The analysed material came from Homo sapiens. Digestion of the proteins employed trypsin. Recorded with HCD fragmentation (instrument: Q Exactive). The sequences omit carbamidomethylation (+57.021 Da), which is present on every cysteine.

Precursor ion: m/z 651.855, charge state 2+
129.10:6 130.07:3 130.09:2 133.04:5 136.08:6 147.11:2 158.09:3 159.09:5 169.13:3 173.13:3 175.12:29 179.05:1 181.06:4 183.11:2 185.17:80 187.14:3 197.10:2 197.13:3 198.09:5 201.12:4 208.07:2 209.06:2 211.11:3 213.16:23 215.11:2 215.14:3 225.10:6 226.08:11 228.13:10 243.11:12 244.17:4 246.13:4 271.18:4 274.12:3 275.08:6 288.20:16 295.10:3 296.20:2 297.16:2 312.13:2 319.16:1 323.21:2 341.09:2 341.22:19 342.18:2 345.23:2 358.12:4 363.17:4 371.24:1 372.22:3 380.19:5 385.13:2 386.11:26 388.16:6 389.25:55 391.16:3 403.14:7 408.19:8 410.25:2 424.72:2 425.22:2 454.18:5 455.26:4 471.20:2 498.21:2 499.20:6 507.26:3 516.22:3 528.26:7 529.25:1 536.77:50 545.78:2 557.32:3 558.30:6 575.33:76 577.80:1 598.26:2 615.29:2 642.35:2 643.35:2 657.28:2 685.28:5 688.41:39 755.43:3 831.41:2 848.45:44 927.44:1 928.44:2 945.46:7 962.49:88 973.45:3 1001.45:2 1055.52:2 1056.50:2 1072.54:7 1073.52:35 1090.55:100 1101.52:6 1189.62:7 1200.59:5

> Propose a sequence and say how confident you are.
{"LVQNCLWTLR": "99%"}

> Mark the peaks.
133.04 [immonium C(cam)] | 158.09 [y1-NH3] | 159.09 [immonium W] | 175.12 [y1] | 185.17 [a2] | 187.14 [int TL-CO] | 197.13 [int TL-H2O] | 213.16 [b2] | 215.11 [int QN-CO] | 215.14 [int TL] | 228.13 [int VQ] | 243.11 [int QN] | 246.13 [int CL-CO] | 271.18 [y2-NH3] | 274.12 [int CL] | 275.08 [int NC] | 288.20 [y2] | 323.21 [b3-H2O] | 341.22 [b3] | 342.18 [int VQN] | 371.24 [y3-H2O] | 372.22 [y3-NH3] | 388.16 [int NCL] | 389.25 [y3] | 403.14 [int QNC] | 424.72 [y6²⁺] | 455.26 [b4] | 516.22 [int QNCL] | 536.77 [y8-H2O²⁺] | 545.78 [y8²⁺] | 557.32 [y4-H2O] | 558.30 [y4-NH3] | 575.33 [y4] | 598.26 [b5-NH3] | 615.29 [b5] | 688.41 [y5] | 831.41 [y6-NH3] | 848.45 [y6] | 945.46 [y7-NH3] | 962.49 [y7] | 1072.54 [y8-H2O] | 1073.52 [y8-NH3] | 1090.55 [y8] | 1189.62 [y9]